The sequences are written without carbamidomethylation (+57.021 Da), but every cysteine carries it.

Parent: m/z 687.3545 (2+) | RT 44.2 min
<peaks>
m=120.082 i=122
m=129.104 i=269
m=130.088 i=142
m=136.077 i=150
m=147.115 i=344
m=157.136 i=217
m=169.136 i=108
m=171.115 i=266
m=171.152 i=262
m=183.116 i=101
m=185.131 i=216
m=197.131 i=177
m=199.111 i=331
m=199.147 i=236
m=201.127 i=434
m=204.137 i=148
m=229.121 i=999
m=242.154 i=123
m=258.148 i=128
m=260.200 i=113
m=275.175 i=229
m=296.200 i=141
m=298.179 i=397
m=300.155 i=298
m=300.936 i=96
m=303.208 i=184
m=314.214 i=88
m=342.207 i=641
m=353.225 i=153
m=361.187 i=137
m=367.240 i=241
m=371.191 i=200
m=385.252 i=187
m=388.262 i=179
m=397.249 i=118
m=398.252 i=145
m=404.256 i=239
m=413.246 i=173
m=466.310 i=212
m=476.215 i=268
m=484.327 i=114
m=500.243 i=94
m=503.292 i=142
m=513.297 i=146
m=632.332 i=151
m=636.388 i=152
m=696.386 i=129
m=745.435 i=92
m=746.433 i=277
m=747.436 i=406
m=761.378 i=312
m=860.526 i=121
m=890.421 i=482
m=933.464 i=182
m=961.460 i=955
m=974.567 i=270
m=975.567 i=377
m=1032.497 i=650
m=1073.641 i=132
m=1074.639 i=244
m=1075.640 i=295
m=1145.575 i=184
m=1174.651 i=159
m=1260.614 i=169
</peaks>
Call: IDLAAEEEDIQK
Estimated confidence: firm, 99%
Alternatives: none
Modified residues: none; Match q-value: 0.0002; Protein: Flavodoxin (RAK27_08245, A0AAW9K1B0); Species: Carnobacterium maltaromaticum; Precursor neutral mass: 1372.694 Da; Order not shown by the fragments: none
Assigned peaks:
* 129.104 = y_1-H2O
* 130.088 = y_1-NH3
* 147.115 = y_1
* 157.136 = int LA-CO
* 185.131 = int LA
* 201.127 = a_2
* 229.121 = b_2
* 242.154 = int IQ
* 258.148 = y_2-NH3
* 275.175 = y_2
* 314.214 = a_3
* 342.207 = b_3
* 385.252 = a_4
* 388.262 = y_3
* 413.246 = b_4
* 503.292 = y_4
* 632.332 = y_5
* 761.378 = y_6
* 890.421 = y_7
* 961.460 = y_8
* 1032.497 = y_9
* 1145.575 = y_10
* 1260.614 = y_11

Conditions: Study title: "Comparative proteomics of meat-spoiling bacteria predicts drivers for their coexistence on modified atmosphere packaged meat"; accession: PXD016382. Recorded for this sample: material: bacterial cells; medium: meat simulation medium; time: exponential growth phase. enzyme=trypsin. Fragment spectra were generated by HCD and measured on Q Exactive HF-X.